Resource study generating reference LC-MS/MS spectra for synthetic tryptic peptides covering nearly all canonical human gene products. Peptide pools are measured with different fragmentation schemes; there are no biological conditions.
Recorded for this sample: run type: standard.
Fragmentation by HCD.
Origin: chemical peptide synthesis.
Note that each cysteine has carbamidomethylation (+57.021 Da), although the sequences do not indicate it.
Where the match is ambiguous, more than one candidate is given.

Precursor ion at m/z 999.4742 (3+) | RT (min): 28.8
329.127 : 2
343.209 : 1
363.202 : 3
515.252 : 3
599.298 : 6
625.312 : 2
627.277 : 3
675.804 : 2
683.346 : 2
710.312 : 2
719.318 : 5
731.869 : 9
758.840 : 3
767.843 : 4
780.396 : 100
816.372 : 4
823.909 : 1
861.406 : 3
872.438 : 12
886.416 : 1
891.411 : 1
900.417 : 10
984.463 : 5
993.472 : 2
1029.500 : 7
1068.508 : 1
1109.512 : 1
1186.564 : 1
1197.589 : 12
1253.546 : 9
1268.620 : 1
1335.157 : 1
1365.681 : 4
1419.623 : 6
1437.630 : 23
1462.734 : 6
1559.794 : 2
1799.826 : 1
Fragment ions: {"343.209": "y_3+", "861.406": "y_7+", "1029.500": "y_9+", "515.252": "y_9++", "1197.589": "y_11+", "599.298": "y_11++", "1268.620": "y_12+", "1365.681": "y_13+", "683.346": "y_13++", "1462.734": "y_14+", "731.869": "y_14++", "1559.794": "y_15+", "780.396": "y_15++", "823.909": "y_16++", "872.438": "y_17++", "1186.564": "y_23++", "329.127": "b_3+", "625.312": "b_6+", "1253.546": "b_12+", "627.277": "b_12++", "675.804": "b_13++", "1437.630": "b_14+", "719.318": "b_14++", "767.843": "b_15++", "816.372": "b_16++", "1799.826": "b_18+", "900.417": "b_18++", "984.463": "b_20++", "1068.508": "b_22++", "1419.623": "b_14-H2O+", "710.312": "b_14-H2O++", "758.840": "b_15-H2O++", "891.411": "b_18-H2O++", "993.472": "p-H2O+++", "363.202": "internal PPPA"}
Likeliest peptide: PACPKAPEEGSEPSPPPAPAPAPEYEAPR, good, 90%
Modifications: only the fixed ones | Precursor error: -0.5 ppm | Share of listed intensity explained: 99% | Cleavages seen: 12 of 28 | Residues the ladder does not order: P1-C3, P4-A6, P7-E12, P19-A20, P21-A22, P23-E26, A27-R29